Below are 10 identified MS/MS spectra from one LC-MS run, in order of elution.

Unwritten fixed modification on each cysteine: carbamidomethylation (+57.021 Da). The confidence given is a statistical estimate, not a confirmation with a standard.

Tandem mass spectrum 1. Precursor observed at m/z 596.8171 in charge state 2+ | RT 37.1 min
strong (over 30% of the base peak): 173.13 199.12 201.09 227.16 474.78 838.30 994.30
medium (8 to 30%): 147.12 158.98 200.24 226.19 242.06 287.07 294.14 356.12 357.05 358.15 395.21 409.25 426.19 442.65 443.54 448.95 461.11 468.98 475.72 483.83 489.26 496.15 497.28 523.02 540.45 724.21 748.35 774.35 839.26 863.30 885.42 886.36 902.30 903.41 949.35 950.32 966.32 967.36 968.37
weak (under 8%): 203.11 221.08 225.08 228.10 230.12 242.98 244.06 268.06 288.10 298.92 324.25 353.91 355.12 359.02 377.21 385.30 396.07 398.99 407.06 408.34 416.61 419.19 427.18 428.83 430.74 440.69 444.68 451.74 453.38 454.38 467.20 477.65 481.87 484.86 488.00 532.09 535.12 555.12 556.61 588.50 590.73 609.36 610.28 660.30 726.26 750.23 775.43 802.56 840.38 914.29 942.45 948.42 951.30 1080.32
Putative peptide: IIQNDITTM(ox)K
Est. probability: 0.99
Competing matches: n/a
Measured neutral mass: 1191.620 Da
Order not shown by the fragments: none
Peak assignments: y1 at 147.12 | a2 at 199.12 | b2 at 227.16 | y2 at 294.14 | b3 at 355.12 | y3 at 395.21 | y3 13C at 396.07 | b4 at 468.98 | y8-18^2+ at 474.78 | y8^2+ at 483.83 | y4 at 496.15 | y9^2+ at 540.45 | y5 at 609.36 | y6 at 724.21 | y7 at 838.30 | y7 13C at 839.26 | y8-18 at 948.42 | y8-17 at 949.35 | y8 at 966.32

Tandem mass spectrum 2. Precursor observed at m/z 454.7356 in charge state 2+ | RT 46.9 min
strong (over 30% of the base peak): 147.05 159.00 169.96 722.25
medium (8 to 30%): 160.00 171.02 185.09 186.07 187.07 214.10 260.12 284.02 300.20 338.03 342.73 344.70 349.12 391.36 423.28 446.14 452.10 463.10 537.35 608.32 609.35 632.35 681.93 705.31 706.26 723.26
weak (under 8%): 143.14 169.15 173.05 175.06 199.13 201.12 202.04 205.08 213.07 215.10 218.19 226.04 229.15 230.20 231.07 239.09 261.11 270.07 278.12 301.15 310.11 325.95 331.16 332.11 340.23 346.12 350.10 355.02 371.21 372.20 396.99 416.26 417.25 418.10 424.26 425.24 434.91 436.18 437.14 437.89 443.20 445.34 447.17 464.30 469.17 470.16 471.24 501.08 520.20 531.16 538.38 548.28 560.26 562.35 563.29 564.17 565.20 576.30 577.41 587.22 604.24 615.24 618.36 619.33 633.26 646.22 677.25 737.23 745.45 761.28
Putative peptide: WNANYLK
Est. probability: 0.99
Competing matches: n/a
Measured neutral mass: 907.457 Da
Order not shown by the fragments: none
Peak assignments: y1 at 147.05 | y2 at 260.12 | b2-17 at 284.02 | b3-17 at 355.02 | y3 at 423.28 | b4-17 at 469.17 | y4-17 at 520.20 | y4 at 537.35 | y4 13C at 538.38 | y5 at 608.32 | y5 13C at 609.35 | y6-17 at 705.31 | y6 at 722.25 | y6 13C at 723.26

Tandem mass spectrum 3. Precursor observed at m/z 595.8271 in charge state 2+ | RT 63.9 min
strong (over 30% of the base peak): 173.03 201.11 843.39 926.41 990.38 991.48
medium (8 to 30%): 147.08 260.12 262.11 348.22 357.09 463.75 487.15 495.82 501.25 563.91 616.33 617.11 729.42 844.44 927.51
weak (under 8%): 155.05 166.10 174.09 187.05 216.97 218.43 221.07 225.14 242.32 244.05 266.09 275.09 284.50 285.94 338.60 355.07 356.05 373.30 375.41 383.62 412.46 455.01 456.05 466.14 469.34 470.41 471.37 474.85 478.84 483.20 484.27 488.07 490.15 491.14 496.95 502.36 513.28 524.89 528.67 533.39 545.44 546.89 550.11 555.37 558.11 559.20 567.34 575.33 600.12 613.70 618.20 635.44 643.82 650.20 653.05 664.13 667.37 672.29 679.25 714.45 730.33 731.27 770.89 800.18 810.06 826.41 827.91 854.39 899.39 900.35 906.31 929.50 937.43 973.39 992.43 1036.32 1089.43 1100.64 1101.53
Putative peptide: TVM(ox)NLDQILK
Est. probability: 0.99
Competing matches: n/a
Measured neutral mass: 1189.640 Da
Order not shown by the fragments: T1-V2
Peak assignments: y1 at 147.08 | a2 at 173.03 | b2 at 201.11 | y2 at 260.12 | b3 at 348.22 | y3 at 373.30 | y8^2+ at 495.82 | y4 at 501.25 | y4 13C at 502.36 | b5 at 575.33 | y5 at 616.33 | b6-18 at 672.29 | y6 at 729.42 | y6 13C at 730.33 | y7-17 at 826.41 | y7 at 843.39 | y7 13C at 844.44 | y8 at 990.38 | y8 13C at 991.48

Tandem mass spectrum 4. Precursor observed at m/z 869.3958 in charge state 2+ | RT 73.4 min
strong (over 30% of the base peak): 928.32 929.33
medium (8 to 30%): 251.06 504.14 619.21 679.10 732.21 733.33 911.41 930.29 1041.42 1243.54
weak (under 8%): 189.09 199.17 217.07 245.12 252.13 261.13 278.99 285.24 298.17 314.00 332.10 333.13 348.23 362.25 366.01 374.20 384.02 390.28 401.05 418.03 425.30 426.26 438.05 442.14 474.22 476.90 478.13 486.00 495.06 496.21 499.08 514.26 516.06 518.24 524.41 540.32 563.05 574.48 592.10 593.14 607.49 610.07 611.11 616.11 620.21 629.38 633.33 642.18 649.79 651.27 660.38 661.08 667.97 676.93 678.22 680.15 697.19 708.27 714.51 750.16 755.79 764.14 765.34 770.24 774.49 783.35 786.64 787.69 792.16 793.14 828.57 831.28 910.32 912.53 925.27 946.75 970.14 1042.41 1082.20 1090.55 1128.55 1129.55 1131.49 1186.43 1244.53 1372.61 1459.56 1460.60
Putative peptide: DYSEDSIPVLDNENK
Est. probability: 0.99
Competing matches: n/a
Measured neutral mass: 1736.777 Da
Order not shown by the fragments: D1-Y2, N12-K15
Peak assignments: a2 at 251.06 | b2 at 278.99 | b3 at 366.01 | b4 at 495.06 | y4 at 504.14 | b5-18 at 592.10 | b5 at 610.07 | y5 at 619.21 | y5 13C at 620.21 | b6-18 at 679.10 | b6 at 697.19 | y6 at 732.21 | b7-18 at 792.16 | y7 at 831.28 | y8-18 at 910.32 | y8-17 at 911.41 | y8-17 13C at 912.53 | y8 at 928.32 | y8 13C at 929.33 | y9 at 1041.42 | y9 13C at 1042.41 | y10 at 1128.55 | y11 at 1243.54 | y11 13C at 1244.53 | y12 at 1372.61

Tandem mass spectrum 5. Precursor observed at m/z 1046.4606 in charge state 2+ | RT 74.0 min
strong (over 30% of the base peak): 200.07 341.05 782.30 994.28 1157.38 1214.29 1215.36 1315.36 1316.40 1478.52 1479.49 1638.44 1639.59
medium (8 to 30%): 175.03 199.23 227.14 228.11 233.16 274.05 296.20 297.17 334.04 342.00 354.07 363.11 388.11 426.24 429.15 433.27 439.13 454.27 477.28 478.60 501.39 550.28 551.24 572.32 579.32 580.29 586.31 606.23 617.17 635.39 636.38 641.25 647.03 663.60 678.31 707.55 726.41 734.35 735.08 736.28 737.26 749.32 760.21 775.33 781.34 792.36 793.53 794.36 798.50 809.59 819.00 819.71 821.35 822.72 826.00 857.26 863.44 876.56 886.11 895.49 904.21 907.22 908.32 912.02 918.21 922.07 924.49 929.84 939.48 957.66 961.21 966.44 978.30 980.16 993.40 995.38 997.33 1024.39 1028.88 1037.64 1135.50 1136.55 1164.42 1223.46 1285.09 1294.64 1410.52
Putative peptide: LLNICYTGYSDADENGMR
Est. probability: 0.99
Competing matches: n/a
Measured neutral mass: 2090.907 Da
Order not shown by the fragments: A12-D13, G16-M17
Peak assignments: y1 at 175.03 | b2 at 227.14 | b3 at 341.05 | y3 at 363.11 | a4 at 426.24 | b4 at 454.27 | y4 at 477.28 | y10^2+ at 579.32 | a5 at 586.31 | y5 at 606.23 | a6 at 749.32 | b6-17 at 760.21 | y7 at 792.36 | y7 13C at 793.53 | y14^2+ at 819.71 | y8 at 907.22 | y8 13C at 908.32 | y9 at 994.28 | y9 13C at 995.38 | precursor-18^2+ at 1037.64 | y10 at 1157.38 | y11 at 1214.29 | y11 13C at 1215.36 | y12 at 1315.36 | y12 13C at 1316.40 | y13 at 1478.52 | y13 13C at 1479.49 | y14 at 1638.44 | y14 13C at 1639.59

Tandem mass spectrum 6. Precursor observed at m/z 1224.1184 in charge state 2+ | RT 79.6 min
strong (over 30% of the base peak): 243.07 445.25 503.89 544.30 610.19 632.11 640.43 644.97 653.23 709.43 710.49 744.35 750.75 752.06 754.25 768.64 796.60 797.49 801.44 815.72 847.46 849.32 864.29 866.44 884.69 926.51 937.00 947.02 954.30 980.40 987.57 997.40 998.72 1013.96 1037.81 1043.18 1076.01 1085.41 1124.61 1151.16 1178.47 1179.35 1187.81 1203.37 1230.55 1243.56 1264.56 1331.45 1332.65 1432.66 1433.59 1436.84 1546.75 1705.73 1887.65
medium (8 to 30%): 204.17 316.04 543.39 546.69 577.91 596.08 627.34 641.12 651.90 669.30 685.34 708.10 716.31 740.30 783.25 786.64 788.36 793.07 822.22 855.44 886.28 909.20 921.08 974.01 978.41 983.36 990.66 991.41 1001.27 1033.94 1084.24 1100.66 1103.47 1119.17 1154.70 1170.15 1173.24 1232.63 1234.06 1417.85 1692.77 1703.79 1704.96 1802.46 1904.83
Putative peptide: VSNNETVGTITTGADGSGEIGNLLK
Est. probability: 0.90
Competing matches: n/a
Measured neutral mass: 2446.222 Da
Order not shown by the fragments: V1-V7, T9-I10, G13-D15, G16-G18, E19-K25
Peak assignments: y5 or b5 at 544.30 | b6-18 at 627.34 | a7 at 716.31 | b7 at 744.35 | b8-18 at 783.25 | y7 at 786.64 | b8 at 801.44 | y10 at 987.57 | b10-18 at 997.40 | y13 at 1230.55 | y14 at 1331.45 | y15 at 1432.66 | y15 13C at 1433.59 | y18 at 1703.79 | y18 13C at 1704.96

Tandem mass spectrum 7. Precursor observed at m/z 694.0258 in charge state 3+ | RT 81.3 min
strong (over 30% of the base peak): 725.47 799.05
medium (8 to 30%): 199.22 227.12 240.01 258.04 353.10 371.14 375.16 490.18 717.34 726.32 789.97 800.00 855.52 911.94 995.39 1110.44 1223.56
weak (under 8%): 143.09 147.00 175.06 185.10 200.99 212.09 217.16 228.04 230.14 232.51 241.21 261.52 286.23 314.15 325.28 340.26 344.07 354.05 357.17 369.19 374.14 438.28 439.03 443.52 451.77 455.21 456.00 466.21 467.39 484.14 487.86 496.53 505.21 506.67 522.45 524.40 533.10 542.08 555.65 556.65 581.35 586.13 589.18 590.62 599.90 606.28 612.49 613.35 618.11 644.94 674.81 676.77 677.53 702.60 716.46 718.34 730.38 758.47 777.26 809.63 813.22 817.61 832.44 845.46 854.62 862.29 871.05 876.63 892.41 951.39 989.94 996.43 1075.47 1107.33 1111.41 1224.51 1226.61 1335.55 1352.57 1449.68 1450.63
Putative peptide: EQLIFPEIDYDKVDTVR
Est. probability: 0.99
Competing matches: n/a
Measured neutral mass: 2079.056 Da
Order not shown by the fragments: E1-Q2, T15-V16
Peak assignments: y1 at 175.06 | a2 at 230.14 | b2-18 at 240.01 | b2 at 258.04 | b3-18 at 353.10 | y3-18 at 357.17 | b3 at 371.14 | y3 at 375.16 | b4-18 at 466.21 | y4 at 490.18 | y5 at 589.18 | y11^2+ at 676.77 | y6 at 717.34 | y12^2+ at 725.47 | y13-18^2+ at 789.97 | y13^2+ at 799.05 | y7 at 832.44 | y14^2+ at 855.52 | y15^2+ at 911.94 | y8 at 995.39 | y8 13C at 996.43 | y9 at 1110.44 | y9 13C at 1111.41 | y10 at 1223.56 | y10 13C at 1224.51 | y11 at 1352.57 | y12 at 1449.68 | y12 13C at 1450.63

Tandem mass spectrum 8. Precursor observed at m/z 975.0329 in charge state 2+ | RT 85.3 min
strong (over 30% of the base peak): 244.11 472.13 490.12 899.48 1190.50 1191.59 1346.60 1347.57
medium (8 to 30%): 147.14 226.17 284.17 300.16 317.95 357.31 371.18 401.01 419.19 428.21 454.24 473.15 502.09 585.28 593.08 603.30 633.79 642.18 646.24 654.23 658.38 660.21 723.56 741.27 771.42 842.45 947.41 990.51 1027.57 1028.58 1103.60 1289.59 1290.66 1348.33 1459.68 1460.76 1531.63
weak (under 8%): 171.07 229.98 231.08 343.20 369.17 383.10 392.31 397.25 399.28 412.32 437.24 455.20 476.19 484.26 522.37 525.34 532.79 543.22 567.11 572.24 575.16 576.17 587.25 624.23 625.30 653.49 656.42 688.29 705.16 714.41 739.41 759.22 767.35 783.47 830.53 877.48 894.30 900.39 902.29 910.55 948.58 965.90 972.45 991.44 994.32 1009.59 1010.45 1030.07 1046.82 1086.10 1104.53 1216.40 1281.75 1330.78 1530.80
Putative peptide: TSETAIGVYQGASTLLLPK
Est. probability: 0.99
Competing matches: n/a
Measured neutral mass: 1948.051 Da
Order not shown by the fragments: T1-E3, S13-L16
Peak assignments: y1 at 147.14 | b2-18 at 171.07 | y2-18 at 226.17 | y2 at 244.11 | b3-18 at 300.16 | b3 at 317.95 | y3 at 357.31 | b4-18 at 401.01 | b4 at 419.19 | b5-18 at 472.13 | b5-18 13C at 473.15 | b5 at 490.12 | a6 at 575.16 | b6-18 at 585.28 | b6 at 603.30 | b7-18 at 642.18 | b7 at 660.21 | b8-18 at 741.27 | b8 at 759.22 | y7 at 771.42 | y8 at 842.45 | y9 at 899.48 | y9 13C at 900.39 | y10-18 at 1009.59 | y10 at 1027.57 | y10 13C at 1028.58 | y11 at 1190.50 | y11 13C at 1191.59 | y12 at 1289.59 | y13 at 1346.60 | y13 13C at 1347.57 | y14 at 1459.68 | y14 13C at 1460.76 | y15 at 1530.80

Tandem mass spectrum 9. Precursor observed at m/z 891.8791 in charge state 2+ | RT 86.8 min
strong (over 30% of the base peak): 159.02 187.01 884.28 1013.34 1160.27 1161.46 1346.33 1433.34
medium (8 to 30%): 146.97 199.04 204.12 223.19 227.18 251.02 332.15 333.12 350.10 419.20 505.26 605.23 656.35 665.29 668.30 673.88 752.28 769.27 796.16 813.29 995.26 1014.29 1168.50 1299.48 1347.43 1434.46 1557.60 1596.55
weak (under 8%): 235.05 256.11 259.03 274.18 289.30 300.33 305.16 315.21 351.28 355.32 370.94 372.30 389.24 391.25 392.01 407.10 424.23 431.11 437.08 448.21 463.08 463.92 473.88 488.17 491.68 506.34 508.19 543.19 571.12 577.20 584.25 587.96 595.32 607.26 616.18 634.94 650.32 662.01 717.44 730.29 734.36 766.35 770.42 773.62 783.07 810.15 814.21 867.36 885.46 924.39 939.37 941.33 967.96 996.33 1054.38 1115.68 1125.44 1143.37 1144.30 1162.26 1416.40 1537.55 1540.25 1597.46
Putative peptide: SVYSWFEDTYGDEGK
Est. probability: 0.99
Competing matches: n/a
Measured neutral mass: 1781.744 Da
Order not shown by the fragments: S1-V2
Peak assignments: y1 at 146.97 | b2 at 187.01 | y2 at 204.12 | b3-18 at 332.15 | y3 at 333.12 | b3 at 350.10 | b3 13C at 351.28 | b4-18 at 419.20 | y4-17 at 431.11 | b4 at 437.08 | y4 at 448.21 | y5-17 at 488.17 | y5 at 505.26 | y5 13C at 506.34 | b5-18 at 605.23 | y6 at 668.30 | y11^2+ at 673.88 | b6-18 or y7-17 at 752.28 | y7 at 769.27 | y8 at 884.28 | y8 13C at 885.46 | y9-18 at 995.26 | y9 at 1013.34 | y10-17 at 1143.37 | y10 at 1160.27 | y10 13C at 1161.46 | y11 at 1346.33 | y11 13C at 1347.43 | y12-17 at 1416.40 | y12 at 1433.34 | y12 13C at 1434.46 | y13 at 1596.55 | y13 13C at 1597.46

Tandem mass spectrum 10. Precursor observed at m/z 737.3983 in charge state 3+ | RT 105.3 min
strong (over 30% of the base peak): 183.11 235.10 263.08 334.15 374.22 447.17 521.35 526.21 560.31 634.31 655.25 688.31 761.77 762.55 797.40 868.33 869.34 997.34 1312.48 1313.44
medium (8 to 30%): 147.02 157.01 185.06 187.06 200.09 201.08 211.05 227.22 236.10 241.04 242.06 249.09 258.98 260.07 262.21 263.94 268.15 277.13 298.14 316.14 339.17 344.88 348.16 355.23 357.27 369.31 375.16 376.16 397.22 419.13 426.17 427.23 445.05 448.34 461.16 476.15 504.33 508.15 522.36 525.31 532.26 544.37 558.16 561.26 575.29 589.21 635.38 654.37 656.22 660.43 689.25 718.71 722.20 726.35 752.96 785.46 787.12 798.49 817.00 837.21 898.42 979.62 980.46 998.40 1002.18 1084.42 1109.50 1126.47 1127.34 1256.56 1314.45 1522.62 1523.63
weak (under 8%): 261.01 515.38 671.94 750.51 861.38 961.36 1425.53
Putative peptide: VYAILQPIGEEEAYIFNLK
Est. probability: 0.99
Competing matches: n/a
Measured neutral mass: 2209.173 Da
Order not shown by the fragments: V1-Y2, G9-E10
Peak assignments: y1 at 147.02 | a2 at 235.10 | y2 at 260.07 | b2 at 263.08 | b3-18 at 316.14 | b3 at 334.15 | y3 at 374.22 | b4 at 447.17 | b4 13C at 448.34 | y4 at 521.35 | y4 13C at 522.36 | a5 at 532.26 | b5 at 560.31 | b5 13C at 561.26 | y5 at 634.31 | y5 13C at 635.38 | b12^2+ at 671.94 | b6 at 688.31 | b6 13C at 689.25 | y13-18^2+ at 752.96 | y13^2+ at 761.77 | b7 at 785.46 | y6 at 797.40 | y6 13C at 798.49 | y7 at 868.33 | y7 13C at 869.34 | b8 at 898.42 | y8-17 at 980.46 | y8 at 997.34 | y8 13C at 998.40 | y9-17 at 1109.50 | y9 at 1126.47 | y11 at 1312.48 | y11 13C at 1313.44 | y12 at 1425.53 | y13 at 1522.62 | y13 13C at 1523.63

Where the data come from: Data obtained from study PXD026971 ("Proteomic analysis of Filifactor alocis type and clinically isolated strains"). The sample was prepared from Filifactor alocis. Sample conditions: material: cells; medium: fastidious anaerobe agar; time: 3 days; extract: tryptic digest (PreOmics iST). The peptides result from digestion with trypsin. Mass spectrometer Orbitrap Fusion, fragmentation HCD. Low-resolution MS/MS; allow 0.5 m/z on fragment masses.